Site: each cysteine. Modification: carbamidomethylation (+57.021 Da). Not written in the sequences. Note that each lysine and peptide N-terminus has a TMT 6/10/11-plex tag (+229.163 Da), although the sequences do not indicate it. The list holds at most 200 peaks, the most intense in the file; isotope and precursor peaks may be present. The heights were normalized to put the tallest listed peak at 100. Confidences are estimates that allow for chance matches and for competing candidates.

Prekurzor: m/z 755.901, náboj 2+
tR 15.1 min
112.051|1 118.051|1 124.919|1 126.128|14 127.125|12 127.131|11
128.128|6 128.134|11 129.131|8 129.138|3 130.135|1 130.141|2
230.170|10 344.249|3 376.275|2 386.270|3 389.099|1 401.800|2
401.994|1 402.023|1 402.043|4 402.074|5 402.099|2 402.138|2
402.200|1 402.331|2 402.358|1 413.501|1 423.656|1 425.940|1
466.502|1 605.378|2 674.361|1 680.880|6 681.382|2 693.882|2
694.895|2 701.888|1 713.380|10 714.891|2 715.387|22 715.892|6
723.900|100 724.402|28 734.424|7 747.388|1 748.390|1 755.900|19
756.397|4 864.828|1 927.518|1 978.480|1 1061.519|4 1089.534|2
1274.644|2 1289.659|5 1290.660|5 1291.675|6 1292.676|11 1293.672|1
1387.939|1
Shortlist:
  RM(ox)EDETQK, 0.90
PTMs: oxidation on M2
Theoretical neutral mass: 1509.7863 Da
Matched intensity: 69%
Protein match: Phosphatidylinositol transfer protein beta isoform (Pitpnb, P53812)
Location: 245-252
Organism: Rattus norvegicus
Neutral mass: 1509.787 Da
Order not fixed by the main ion series: E3-D4, T6-Q7
What each peak is:
* 376.275 = y1
* 605.378 = y3
* 734.424 = y4
* 978.480 = y6
* 386.270 = b1
* 713.380 = b4-CH4SO
* 723.900 = parent-CH4SO(2+)
* 747.388 = parent-NH3(2+)
* 755.900 = parent(2+)
* 230.170 = intact tag
* 126.128 = tag reporter
* 127.125 = tag reporter
* 127.131 = tag reporter
* 128.128 = tag reporter
* 128.134 = tag reporter
* 129.131 = tag reporter
* 129.138 = tag reporter
* 130.135 = tag reporter
* 130.141 = tag reporter
* 724.402 = parent-CH4SO(2+) M+1
* 756.397 = parent(2+) M+1

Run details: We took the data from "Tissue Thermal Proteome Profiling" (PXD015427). This one is from Rattus norvegicus. The digestion used trypsin. Instrument and fragmentation method: Q Exactive, HCD.